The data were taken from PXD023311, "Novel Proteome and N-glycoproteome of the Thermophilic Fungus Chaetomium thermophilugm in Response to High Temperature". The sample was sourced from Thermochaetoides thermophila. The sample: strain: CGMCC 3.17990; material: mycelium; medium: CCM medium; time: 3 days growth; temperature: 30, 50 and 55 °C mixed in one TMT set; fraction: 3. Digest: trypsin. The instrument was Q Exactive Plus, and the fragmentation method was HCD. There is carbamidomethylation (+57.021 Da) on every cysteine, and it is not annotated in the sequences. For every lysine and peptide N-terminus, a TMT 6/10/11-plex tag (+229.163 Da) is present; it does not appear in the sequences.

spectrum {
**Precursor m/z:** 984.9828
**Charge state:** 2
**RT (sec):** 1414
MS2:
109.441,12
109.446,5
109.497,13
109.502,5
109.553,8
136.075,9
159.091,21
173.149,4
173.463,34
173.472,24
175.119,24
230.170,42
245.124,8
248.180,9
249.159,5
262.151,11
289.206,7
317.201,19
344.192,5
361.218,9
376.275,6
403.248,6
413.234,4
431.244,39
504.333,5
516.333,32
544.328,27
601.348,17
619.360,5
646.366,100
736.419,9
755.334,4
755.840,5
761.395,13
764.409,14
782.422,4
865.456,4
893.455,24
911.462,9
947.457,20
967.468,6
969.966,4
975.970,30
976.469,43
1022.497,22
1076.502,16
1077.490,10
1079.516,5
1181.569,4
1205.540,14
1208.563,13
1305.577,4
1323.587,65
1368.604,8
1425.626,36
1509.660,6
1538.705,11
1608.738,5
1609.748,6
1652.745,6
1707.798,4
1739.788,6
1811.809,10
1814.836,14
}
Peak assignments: 175.119 -> y1, 262.151 -> y2, 361.218 -> y3, 646.366 -> y5, 761.395 -> y6, 947.457 -> y8, 1076.502 -> y9, 1205.540 -> y10, 1368.604 -> y11, 1425.626 -> y12, 1538.705 -> y13, 1652.745 -> y14, 317.201 -> b1, 431.244 -> b2, 544.328 -> b3, 601.348 -> b4, 764.409 -> b5, 893.455 -> b6, 1022.497 -> b7, 1079.516 -> b8, 1208.563 -> b9, 1323.587 -> b10, 1509.660 -> b11, 1608.738 -> b12, 1707.798 -> b13, 245.124 -> y2-NH3, 344.192 -> y3-NH3, 413.234 -> b2-H2O, 1305.577 -> b10-H2O, 289.206 -> a1, 403.248 -> a2, 516.333 -> a3, 736.419 -> a5, 865.456 -> a6, 975.970 -> precursor-H2O++, 976.469 -> precursor-NH3++, 136.075 -> immonium Y, 159.091 -> immonium W, 230.170 -> intact tag, 1609.748 -> b12 iso1
Shortlist:
- SNIGYEEGEDWVVSR (prob. 0.90)
Calculated monoisotopic mass: 1967.9428 Da; Precursor error: +4.2 ppm; Explained intensity: 78%; Bonds covered: 14 of 14; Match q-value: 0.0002; Protein match: cystathionine gamma-synthase (CTHT_0048260, G0SAY7); Species: Chaetomium thermophilum; Stretches of unproven order: none